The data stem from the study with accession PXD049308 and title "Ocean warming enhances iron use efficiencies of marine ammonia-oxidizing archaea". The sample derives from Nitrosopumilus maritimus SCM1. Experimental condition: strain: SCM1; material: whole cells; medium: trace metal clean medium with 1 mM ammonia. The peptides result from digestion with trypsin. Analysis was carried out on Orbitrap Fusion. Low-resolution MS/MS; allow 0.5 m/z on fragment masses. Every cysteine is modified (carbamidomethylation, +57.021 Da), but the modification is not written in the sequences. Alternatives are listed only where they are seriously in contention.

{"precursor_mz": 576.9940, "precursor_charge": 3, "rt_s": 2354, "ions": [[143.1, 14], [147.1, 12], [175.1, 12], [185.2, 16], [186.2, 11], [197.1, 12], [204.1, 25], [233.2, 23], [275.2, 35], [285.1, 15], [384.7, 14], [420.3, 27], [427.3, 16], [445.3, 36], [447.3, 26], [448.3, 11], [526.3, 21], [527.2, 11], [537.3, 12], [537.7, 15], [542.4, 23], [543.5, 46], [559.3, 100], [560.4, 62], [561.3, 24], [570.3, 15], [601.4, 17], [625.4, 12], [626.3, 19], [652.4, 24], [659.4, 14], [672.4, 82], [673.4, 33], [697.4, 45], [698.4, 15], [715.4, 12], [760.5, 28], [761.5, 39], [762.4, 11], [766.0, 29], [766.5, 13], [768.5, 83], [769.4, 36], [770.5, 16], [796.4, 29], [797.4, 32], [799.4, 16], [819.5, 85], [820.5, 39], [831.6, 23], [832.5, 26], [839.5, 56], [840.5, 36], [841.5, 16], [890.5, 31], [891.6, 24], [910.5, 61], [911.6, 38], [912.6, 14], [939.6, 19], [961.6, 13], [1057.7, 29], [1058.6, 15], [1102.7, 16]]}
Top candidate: KPLESAAAAAFINGLAGK
P(correct): 99%
Also possible: none
Monoisotopic mass: 1727.9570 Da; Explained intensity: 57%; Bonds covered: 11 of 17; Species: Nitrosopumilus maritimus; Measured neutral mass: 1727.960 Da; Order taken from the database: K1-A6, G14-L15
Peaks accounted for:
147.1: y1
204.1: y2
275.2: y3
384.7: b8 2+
420.3: b9 2+
427.3: y5-H2O
445.3: y5
537.3: b5-H2O
542.4: y6-NH3
559.3: y6
626.3: b6
672.4: y7
673.4: y7 iso1
697.4: b7
698.4: b7 iso1
768.5: b8
769.4: b8 iso1
819.5: y8
820.5: y8 iso1
839.5: b9
840.5: b9 iso1
890.5: y9
910.5: b10
911.6: b10 iso1
961.6: y10
1057.7: b11
1058.6: b11 iso1